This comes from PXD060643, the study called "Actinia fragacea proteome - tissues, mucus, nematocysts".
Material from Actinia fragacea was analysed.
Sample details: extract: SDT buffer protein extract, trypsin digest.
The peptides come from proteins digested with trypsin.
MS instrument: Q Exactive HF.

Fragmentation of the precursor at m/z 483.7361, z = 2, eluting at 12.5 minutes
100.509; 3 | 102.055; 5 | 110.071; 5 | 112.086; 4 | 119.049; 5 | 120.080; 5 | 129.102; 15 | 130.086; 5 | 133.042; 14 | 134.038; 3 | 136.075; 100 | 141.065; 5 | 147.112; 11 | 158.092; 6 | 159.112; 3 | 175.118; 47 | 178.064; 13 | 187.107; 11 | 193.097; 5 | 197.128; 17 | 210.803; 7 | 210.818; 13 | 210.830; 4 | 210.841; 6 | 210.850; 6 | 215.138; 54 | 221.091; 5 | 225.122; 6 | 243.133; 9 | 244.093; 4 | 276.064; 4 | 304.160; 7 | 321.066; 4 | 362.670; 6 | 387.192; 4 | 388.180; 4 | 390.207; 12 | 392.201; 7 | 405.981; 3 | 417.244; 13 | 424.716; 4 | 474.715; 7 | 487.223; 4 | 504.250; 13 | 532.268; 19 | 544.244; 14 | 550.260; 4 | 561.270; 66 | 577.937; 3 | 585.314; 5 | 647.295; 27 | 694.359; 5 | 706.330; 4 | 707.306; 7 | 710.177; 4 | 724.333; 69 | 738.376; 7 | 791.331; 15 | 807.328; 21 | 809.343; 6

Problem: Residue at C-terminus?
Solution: R, arginine.

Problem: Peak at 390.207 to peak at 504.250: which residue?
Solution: That is a gap of 114.043, so it matches asparagine (N) (residue mass 114.043).

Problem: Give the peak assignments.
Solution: {"175.12": "y1 +R", "390.21": "y3 +SQ", "504.25": "y4 +N", "561.27": "y5 +G", "724.33": "y6 +Y", "362.67": "y6^2", "243.13": "b2 +EL", "158.09": "y1-NH3", "487.22": "y4-NH3", "544.24": "y5-NH3", "706.33": "y6-H2O", "707.31": "y6-NH3", "225.12": "b2-H2O", "102.06": "a1", "215.14": "a2", "193.10": "int. YG-CO", "221.09": "int. YG", "112.09": "imm(R-NH3)", "136.08": "imm(Y)"}

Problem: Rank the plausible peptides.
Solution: ELYGNSQR
Posterior probability: 99%

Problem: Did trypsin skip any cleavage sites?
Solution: It has none.